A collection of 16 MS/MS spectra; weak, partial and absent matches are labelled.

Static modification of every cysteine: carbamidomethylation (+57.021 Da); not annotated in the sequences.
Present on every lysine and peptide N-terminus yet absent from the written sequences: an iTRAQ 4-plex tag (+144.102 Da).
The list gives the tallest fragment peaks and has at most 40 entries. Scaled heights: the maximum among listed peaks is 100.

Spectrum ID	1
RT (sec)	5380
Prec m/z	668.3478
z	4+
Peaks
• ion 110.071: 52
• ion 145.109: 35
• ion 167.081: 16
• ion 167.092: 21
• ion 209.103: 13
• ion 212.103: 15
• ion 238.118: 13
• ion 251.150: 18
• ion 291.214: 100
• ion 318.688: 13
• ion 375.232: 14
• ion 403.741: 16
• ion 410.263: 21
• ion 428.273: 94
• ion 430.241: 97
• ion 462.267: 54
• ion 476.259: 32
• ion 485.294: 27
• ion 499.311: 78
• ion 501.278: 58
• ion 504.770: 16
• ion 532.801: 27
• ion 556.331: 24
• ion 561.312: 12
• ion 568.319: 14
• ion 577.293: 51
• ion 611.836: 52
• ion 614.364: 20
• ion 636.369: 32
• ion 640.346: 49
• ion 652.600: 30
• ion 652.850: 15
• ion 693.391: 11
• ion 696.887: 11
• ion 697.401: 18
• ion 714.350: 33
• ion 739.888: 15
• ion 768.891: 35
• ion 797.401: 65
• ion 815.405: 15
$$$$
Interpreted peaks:
375.232 → y3 +SIR
462.267 → y4 +S
577.293 → y5 +D
714.350 → y6 +H
815.405 → y7 +T
797.401 → y7-H2O
110.071 → immonium H
145.109 → tag ion
Best match: M(ox)LEEIMKYEASILTHDSSIR, 0.65 or MLEEIM(ox)KYEASILTHDSSIR, 0.20
Protein: Fibrinogen gamma chain (FGG, P02679)

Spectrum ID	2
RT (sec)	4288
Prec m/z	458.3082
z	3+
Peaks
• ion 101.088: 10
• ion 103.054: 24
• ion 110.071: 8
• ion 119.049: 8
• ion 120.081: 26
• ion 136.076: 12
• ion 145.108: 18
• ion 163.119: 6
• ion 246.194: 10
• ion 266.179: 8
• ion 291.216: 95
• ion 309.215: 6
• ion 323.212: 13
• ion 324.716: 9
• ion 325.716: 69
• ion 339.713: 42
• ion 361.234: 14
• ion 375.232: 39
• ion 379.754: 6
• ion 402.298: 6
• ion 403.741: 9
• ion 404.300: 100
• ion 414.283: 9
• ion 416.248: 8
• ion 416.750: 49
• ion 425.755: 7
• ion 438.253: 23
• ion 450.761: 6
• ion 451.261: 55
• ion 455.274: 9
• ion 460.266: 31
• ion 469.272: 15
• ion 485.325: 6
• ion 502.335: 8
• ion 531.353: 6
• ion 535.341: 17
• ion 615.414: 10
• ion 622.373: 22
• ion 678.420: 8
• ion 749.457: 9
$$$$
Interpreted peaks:
502.335 → y4
615.414 → y5 +L
323.212 → b3²⁺ +VKE
379.754 → b4²⁺ +L
145.108 → tag ion
Best match: VKELLTLIR, 0.65

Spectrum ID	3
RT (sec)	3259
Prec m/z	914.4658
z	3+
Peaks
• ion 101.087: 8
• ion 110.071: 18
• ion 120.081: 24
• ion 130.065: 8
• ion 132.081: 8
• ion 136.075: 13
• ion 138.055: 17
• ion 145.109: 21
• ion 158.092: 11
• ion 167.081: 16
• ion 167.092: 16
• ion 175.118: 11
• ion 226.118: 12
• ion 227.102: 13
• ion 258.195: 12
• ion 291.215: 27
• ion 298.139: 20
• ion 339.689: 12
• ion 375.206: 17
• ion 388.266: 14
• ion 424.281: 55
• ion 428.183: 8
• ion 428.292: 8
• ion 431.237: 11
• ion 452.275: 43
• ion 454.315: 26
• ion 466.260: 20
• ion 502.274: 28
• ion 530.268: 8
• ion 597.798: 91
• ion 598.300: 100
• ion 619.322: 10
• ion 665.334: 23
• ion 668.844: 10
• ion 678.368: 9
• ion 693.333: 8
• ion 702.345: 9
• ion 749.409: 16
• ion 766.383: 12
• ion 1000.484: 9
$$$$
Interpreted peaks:
175.118 → y1 +R
431.237 → y3 +QQ
502.274 → y4 +A
665.334 → y5 +Y
766.383 → y6 +T
1000.484 → y8 +SF
597.798 → y10²⁺ +PP
258.195 → b1 +L
452.275 → b3 +GH
678.368 → b5 +PE
339.689 → b5²⁺
749.409 → b6 +A
375.206 → b6²⁺
158.092 → y1-NH3
466.260 → b8-H2O²⁺
424.281 → a3
226.118 → internal PQ
227.102 → internal PE
298.139 → internal PEA
110.071 → immonium H
120.081 → immonium F
136.075 → immonium Y
145.109 → tag ion
598.300 → y10²⁺ M+1
Best match: LGHPEALSAGTGSPQPPSFTYAQQR, 0.90
Matched intensity: 75%
Protein: Zyxin (ZYX, Q15942)

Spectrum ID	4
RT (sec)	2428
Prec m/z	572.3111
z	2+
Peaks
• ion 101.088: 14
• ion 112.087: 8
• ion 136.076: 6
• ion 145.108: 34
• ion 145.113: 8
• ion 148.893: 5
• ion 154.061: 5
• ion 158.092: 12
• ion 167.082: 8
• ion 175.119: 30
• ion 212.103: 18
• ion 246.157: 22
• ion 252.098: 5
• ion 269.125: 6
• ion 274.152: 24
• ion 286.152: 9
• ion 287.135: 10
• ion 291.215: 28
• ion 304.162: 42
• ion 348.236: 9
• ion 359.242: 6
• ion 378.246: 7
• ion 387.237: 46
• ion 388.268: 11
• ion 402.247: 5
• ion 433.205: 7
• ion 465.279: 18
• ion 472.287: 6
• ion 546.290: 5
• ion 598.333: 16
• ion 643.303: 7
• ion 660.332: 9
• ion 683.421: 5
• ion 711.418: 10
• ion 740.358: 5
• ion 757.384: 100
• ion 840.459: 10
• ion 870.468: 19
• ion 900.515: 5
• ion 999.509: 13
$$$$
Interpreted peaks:
175.119 → y1 +R
304.162 → y2 +E
433.205 → y3 +E
546.290 → y4 +I
660.332 → y5 +N
757.384 → y6 +P
870.468 → y7 +L
274.152 → b1 +E
387.237 → b2 +L
598.333 → b4 +PN
711.418 → b5 +I
840.459 → b6 +E
158.092 → y1-NH3
286.152 → y2-H2O
287.135 → y2-NH3
643.303 → y5-NH3
740.358 → y6-NH3
246.157 → a1
359.242 → a2
683.421 → a5
212.103 → internal PN
112.087 → immonium R-NH3
145.108 → tag ion
Best match: ELPNIEER, 0.99
Matched intensity: 74%
Protein: Collagen alpha-3(VI) chain (COL6A3, P12111)

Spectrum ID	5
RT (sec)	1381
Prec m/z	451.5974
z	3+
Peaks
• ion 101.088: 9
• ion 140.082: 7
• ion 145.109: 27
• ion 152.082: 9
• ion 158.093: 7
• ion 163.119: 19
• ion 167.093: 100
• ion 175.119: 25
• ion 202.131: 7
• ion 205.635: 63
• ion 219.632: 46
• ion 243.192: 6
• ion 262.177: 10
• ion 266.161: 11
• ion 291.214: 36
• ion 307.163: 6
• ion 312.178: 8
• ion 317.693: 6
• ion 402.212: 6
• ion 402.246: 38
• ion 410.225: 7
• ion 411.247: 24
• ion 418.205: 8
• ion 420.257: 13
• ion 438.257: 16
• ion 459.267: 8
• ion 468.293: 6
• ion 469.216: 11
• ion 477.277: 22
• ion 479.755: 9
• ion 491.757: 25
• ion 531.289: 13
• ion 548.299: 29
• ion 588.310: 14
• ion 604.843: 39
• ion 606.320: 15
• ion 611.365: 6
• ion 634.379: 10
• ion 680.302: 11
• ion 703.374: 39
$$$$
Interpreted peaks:
175.119 → y1 +R
418.205 → y3 +NE
410.225 → y5²⁺ +KE
491.757 → y6²⁺ +Y
548.299 → y7²⁺ +I
468.293 → b5²⁺
158.093 → y1-NH3
145.109 → tag ion
Best match: IIYKENER, 0.90
Matched intensity: 17%
Protein: Complement factor H (CFH, P08603)

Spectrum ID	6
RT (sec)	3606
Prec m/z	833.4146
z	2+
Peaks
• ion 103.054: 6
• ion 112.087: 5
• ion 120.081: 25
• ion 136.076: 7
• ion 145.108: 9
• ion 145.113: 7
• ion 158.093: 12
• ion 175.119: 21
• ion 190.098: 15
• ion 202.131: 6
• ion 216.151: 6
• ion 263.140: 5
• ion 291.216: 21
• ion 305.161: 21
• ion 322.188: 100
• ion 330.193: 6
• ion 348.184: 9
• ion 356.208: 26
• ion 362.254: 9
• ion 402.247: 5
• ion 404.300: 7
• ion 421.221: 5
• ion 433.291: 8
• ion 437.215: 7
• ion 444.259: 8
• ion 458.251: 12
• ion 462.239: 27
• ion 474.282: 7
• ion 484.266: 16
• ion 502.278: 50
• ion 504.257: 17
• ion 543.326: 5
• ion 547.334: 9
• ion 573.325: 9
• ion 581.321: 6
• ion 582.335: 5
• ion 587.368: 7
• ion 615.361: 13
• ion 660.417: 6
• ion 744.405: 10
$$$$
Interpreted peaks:
175.119 → y1 +R
322.188 → y2 +F
437.215 → y3 +D
502.278 → b4
615.361 → b5 +I
744.405 → b6 +E
158.093 → y1-NH3
305.161 → y2-NH3
356.208 → b3-H2O
484.266 → b4-H2O
474.282 → a4
587.368 → a5
112.087 → immonium R-NH3
120.081 → immonium F
Best match: AGTQIENIEEDFR, 0.99
Matched intensity: 58%

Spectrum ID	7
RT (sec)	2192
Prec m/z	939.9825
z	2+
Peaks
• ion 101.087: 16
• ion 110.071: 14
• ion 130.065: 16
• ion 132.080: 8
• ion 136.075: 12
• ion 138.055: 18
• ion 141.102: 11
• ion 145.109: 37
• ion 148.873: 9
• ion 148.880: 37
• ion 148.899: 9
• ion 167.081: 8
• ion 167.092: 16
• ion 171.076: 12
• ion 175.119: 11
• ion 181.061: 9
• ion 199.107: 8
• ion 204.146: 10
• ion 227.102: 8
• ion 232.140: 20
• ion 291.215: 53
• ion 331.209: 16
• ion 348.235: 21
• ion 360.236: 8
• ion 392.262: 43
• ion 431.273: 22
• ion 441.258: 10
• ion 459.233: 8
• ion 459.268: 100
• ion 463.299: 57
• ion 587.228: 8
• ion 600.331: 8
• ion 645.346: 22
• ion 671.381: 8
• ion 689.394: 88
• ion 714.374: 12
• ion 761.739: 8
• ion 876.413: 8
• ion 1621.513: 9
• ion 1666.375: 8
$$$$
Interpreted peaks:
291.215 → y1 +K
392.262 → y2 +T
463.299 → y3 +A
689.394 → y5 +PE
232.140 → b1 +S
331.209 → b2 +V
459.268 → b3 +Q
645.346 → b4 +W
876.413 → b6 +CA
671.381 → y5-H2O
441.258 → b3-H2O
204.146 → a1
431.273 → a3
199.107 → internal PE-CO
227.102 → internal PE
145.109 → tag ion
Best match: SVQWCAVSQPEATK, 0.99
Matched intensity: 63%
Protein: Lactotransferrin (LTF, P02788)

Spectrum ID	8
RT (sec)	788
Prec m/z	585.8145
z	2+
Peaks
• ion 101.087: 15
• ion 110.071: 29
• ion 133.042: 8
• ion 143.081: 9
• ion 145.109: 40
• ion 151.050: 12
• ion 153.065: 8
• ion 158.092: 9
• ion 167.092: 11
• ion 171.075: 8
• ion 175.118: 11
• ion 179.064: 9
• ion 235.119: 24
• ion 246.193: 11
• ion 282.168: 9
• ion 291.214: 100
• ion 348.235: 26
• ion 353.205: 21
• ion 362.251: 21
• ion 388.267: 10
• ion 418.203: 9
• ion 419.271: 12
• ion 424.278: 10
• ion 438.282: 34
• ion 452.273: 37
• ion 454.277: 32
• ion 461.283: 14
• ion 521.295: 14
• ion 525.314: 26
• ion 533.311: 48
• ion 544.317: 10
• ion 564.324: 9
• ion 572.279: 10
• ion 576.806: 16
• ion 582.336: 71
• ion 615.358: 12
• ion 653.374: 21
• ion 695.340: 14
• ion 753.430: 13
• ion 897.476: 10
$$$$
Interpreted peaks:
291.214 → y1 +K
454.277 → y2 +Y
753.430 → y5 +PTT
897.476 → y7 +SG
418.203 → b3 +ESG
576.806 → prec-H2O²⁺
145.109 → tag ion
Best match: ESGPTTYK, 0.99
Matched intensity: 27%

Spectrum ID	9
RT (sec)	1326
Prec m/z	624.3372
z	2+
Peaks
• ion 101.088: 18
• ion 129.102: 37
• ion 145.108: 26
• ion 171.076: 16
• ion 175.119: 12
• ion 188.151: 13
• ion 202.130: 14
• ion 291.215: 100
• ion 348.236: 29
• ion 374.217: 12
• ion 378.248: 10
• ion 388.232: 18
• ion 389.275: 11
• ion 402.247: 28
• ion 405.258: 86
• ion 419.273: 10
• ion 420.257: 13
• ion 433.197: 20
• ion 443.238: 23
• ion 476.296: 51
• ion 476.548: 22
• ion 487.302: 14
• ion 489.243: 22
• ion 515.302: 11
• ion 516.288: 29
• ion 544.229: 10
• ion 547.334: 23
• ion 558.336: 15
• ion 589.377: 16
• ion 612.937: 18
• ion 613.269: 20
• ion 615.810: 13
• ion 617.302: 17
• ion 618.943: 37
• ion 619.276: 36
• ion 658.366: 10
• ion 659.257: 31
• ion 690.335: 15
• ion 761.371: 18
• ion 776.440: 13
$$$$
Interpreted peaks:
175.119 → y1 +R
690.335 → y5
761.371 → y6 +A
374.217 → b2 +TQ
487.302 → b3 +L
558.336 → b4 +A
145.108 → tag ion
Best match: TQLAVCQQR, 0.90
Matched intensity: 12%
Protein: Peptidyl-prolyl cis-trans isomerase FKBP4 (FKBP4, Q02790)

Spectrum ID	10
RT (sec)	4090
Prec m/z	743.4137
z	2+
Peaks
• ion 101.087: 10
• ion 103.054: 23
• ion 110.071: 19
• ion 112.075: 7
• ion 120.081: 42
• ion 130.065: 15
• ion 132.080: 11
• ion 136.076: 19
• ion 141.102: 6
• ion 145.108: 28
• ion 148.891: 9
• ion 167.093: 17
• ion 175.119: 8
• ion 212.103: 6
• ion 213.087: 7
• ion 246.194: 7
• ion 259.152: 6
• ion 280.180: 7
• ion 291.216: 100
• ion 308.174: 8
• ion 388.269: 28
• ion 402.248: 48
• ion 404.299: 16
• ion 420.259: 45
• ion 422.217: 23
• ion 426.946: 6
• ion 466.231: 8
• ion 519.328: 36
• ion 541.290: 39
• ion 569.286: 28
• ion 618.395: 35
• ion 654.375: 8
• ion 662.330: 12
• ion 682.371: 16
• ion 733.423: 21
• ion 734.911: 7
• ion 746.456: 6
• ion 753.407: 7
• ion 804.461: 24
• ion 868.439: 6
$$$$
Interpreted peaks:
291.216 → y1 +K
420.259 → y2 +E
519.328 → y3 +V
618.395 → y4 +V
733.423 → y5 +D
804.461 → y6 +A
308.174 → b1 +Y
422.217 → b2 +N
569.286 → b3 +F
682.371 → b4 +I
753.407 → b5 +A
868.439 → b6 +D
402.248 → y2-H2O
280.180 → a1
541.290 → a3
654.375 → a4
120.081 → immonium F
136.076 → immonium Y
145.108 → tag ion
Best match: YNFIADVVEK, 0.99
Matched intensity: 70%

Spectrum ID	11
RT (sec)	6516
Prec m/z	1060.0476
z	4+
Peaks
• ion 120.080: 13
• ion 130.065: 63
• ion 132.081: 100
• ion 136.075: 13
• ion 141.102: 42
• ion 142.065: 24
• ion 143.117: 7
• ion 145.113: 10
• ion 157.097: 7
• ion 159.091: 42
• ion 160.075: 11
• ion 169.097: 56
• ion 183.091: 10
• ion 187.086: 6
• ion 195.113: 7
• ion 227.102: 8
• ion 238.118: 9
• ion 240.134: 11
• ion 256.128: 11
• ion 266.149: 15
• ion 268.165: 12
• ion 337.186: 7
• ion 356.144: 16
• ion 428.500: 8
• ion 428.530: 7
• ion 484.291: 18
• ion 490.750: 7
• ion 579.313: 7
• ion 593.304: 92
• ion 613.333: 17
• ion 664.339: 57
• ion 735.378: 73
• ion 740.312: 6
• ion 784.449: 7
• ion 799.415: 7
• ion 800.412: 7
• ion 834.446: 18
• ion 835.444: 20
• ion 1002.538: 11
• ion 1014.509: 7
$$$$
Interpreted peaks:
593.304 → y5
664.339 → y6 +A
735.378 → y7 +A
834.446 → y8 +V
1002.538 → y10 +PA
484.291 → b3 +LPE
613.333 → b4 +E
799.415 → b5 +W
1014.509 → b7 +SQ
141.102 → internal PA-CO
169.097 → internal PA
195.113 → internal PP
227.102 → internal PE
238.118 → internal SPA-H2O
240.134 → internal PAA
256.128 → internal SPA
266.149 → internal PPA
268.165 → internal PAV
337.186 → internal PPAA
356.144 → internal PEE
579.313 → internal PPAAIE
136.075 → immonium Y
159.091 → immonium W
800.412 → b5 M+1
835.444 → y8 M+1
Best match: LPEEWSQWLGGSSWPGYVRPLPPAAIESPAVAAPAYSR, 0.60

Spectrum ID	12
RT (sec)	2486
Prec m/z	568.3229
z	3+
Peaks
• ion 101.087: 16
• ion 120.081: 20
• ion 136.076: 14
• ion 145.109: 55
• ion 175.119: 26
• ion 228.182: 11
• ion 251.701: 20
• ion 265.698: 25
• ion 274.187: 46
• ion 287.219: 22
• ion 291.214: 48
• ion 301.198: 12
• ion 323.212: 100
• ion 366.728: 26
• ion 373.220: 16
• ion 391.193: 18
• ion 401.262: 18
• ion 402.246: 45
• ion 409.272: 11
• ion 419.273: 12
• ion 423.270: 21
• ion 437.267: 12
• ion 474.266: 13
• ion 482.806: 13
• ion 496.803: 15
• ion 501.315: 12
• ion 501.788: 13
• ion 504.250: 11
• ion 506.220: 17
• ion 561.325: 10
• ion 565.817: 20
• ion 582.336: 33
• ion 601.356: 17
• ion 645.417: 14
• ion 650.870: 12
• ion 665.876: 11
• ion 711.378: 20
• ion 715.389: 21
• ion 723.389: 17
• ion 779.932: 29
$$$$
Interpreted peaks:
175.119 → y1 +R
274.187 → y2 +V
474.266 → y4 +AE
601.356 → y9²⁺
665.876 → y10²⁺ +E
723.389 → y11²⁺ +D
373.220 → b2 +LD
437.267 → b5²⁺ +EVK
501.788 → b6²⁺ +E
565.817 → b7²⁺ +Q
650.870 → b9²⁺ +VA
715.389 → b10²⁺ +E
501.315 → internal EVK
145.109 → tag ion
Best match: LDEVKEQVAEVR, 0.99
Matched intensity: 33%
Protein: Apolipoprotein E (APOE, P02649)

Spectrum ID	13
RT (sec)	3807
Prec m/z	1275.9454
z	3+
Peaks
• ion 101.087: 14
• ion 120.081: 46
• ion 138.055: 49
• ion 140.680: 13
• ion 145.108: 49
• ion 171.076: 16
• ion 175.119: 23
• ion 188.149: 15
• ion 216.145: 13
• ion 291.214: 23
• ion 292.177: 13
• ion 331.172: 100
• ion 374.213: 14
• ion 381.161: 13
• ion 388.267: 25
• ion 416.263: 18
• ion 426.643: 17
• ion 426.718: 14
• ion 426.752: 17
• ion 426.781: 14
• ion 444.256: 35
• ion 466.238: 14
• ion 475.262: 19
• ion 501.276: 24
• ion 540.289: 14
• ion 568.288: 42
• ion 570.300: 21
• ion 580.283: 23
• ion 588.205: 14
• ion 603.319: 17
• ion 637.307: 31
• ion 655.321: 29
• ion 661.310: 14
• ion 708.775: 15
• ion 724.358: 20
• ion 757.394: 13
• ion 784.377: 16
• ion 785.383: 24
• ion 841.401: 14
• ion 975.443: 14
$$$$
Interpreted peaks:
175.119 → y1 +R
374.213 → y3 +AQ
475.262 → y4 +T
603.319 → y5 +Q
216.145 → b1 +A
331.172 → b2 +D
444.256 → b3 +I
501.276 → b4 +G
661.310 → b5 +C
724.358 → b12²⁺
841.401 → b14²⁺ +YA
188.149 → a1
416.263 → a3
120.081 → immonium F
145.108 → tag ion
Best match: ADIGCTPGSGKDYAGVFSDAGLTFTSSSGQQTAQR, 0.90
Matched intensity: 46%
Protein: Complement C3 (C3, P01024)

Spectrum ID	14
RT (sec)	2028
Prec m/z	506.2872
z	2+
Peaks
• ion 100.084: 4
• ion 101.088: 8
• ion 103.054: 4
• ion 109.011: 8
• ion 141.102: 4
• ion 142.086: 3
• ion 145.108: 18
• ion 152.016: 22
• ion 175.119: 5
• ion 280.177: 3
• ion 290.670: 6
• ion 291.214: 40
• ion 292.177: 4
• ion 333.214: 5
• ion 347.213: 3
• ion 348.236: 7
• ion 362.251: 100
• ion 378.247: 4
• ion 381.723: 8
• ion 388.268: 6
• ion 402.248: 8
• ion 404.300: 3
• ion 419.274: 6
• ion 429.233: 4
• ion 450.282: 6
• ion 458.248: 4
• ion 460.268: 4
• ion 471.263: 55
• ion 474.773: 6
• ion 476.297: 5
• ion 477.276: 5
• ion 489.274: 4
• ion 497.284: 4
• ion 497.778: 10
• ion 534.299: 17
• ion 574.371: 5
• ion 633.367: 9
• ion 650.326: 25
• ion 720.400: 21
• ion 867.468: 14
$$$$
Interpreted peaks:
291.214 → y1 +K
362.251 → y2 +A
477.276 → y3 +D
534.299 → y4 +G
633.367 → y5 +V
720.400 → y6 +S
292.177 → b1 +F
650.326 → b5
460.268 → b3-H2O
450.282 → a3
497.284 → prec-H2O²⁺
497.778 → prec-NH3²⁺
145.108 → tag ion
Best match: FSVGDAK, 0.99
Matched intensity: 55%
Protein: Tenascin (TNC, P24821)

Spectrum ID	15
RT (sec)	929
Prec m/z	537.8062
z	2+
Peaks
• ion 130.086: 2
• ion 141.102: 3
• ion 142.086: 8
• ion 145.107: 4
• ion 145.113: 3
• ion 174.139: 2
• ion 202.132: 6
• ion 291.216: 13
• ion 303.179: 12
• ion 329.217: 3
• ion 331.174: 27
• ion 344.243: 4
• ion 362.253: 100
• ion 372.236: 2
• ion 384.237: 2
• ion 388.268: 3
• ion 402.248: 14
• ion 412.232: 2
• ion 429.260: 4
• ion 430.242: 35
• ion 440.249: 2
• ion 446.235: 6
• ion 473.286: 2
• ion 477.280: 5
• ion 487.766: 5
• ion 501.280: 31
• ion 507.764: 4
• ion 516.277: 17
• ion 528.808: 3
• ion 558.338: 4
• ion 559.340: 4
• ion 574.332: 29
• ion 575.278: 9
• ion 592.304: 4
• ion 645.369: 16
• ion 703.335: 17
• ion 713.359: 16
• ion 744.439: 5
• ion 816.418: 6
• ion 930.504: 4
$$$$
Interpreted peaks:
291.216 → y1 +K
362.253 → y2 +A
477.280 → y3 +D
574.332 → y4 +P
645.369 → y5 +A
744.439 → y6 +V
202.132 → b1 +G
331.174 → b2 +E
430.242 → b3 +V
501.280 → b4 +A
713.359 → b6 +PD
344.243 → y2-H2O
412.232 → b3-H2O
174.139 → a1
303.179 → a2
402.248 → a3
473.286 → a4
Best match: GEVAPDAK, 0.99
Matched intensity: 73%
Protein: Galectin-1 (LGALS1, P09382)

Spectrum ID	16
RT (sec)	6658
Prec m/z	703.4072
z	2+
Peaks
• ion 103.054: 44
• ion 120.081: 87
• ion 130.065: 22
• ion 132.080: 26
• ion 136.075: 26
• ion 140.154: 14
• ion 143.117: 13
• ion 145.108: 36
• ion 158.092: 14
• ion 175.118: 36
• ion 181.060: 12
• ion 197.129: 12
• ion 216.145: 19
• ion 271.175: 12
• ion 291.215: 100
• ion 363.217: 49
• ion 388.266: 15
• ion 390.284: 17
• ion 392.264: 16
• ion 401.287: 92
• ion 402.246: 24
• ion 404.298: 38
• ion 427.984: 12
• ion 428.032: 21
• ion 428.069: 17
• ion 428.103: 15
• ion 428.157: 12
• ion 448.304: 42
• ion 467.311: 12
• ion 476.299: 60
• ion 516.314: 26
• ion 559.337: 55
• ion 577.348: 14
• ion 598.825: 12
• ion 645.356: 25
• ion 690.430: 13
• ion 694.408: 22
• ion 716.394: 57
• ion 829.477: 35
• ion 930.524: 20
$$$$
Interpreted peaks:
175.118 → y1 +R
401.287 → y3 +IL
516.314 → y4 +D
645.356 → y5 +E
716.394 → y6 +A
829.477 → y7 +L
930.524 → y8 +T
216.145 → b1 +A
363.217 → b2 +F
476.299 → b3 +L
577.348 → b4 +T
690.430 → b5 +L
158.092 → y1-NH3
271.175 → y2-NH3
559.337 → b4-H2O
448.304 → a3
694.408 → prec-H2O²⁺
120.081 → immonium F
145.108 → tag ion
Best match: AFLTLAEDILR, 0.90
Matched intensity: 60%
Protein: Ras-related protein Rab-10 (RAB10, P61026)

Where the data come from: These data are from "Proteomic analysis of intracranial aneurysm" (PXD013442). Taxon: Homo sapiens. Pooled tissue disrupted in liquid nitrogen, lysed in 0.5% SDS/100 mM TEAB, BCA assay; serum pooled and depleted with MARS-14 column; iTRAQ labelling; LC-MS/MS on LTQ Orbitrap. Conditions of this sample: material: brain vessel tissue; groups in itraq mix: control and three intracranial aneurysm subgroups (pooled). Protein cleavage by trypsin. MS instrument: LTQ Orbitrap | fragmentation: HCD.